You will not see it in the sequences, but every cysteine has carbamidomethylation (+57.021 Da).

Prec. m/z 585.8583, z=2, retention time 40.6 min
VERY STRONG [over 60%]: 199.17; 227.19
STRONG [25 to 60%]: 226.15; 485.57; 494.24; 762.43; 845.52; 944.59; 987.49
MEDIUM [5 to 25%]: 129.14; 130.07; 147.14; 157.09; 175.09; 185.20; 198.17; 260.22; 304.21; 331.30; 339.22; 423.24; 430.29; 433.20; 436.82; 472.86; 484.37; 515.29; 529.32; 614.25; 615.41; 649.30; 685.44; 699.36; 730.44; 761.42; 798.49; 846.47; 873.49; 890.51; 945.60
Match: LLVDDGKVALK
Confidence: high
Close rivals: none
Chemical formula: C53H95N13O16
Monoisotopic mass: 1169.7020 Da
Precursor error: +0.1 ppm
Intensity explained: 51%
Bonds covered: 9 of 10
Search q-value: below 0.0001
Neutral mass: 1169.702 Da
Order not fixed by the main ion series: G6-K7
Fragment matches:
147.14	y1
260.22	y2
331.30	y3
430.29	y4
615.41	y6
730.44	y7
845.52	y8
944.59	y9
472.86	y9^2
529.32	y10^2
227.19	b2
129.14	y1-H2O
423.24	b4-H2O
199.17	a2
846.47	y8 isotope
945.60	y9 isotope

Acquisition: The analysed material came from Mycolicibacterium smegmatis. Experimental condition: material: whole cells; medium: Middlebrook 7H9; time: mid-exponential phase (OD600 0.8); genotype: wild type. Enzyme used for proteolysis: trypsin. Data acquired on Orbitrap Fusion. Fragment tolerance: 0.5 m/z.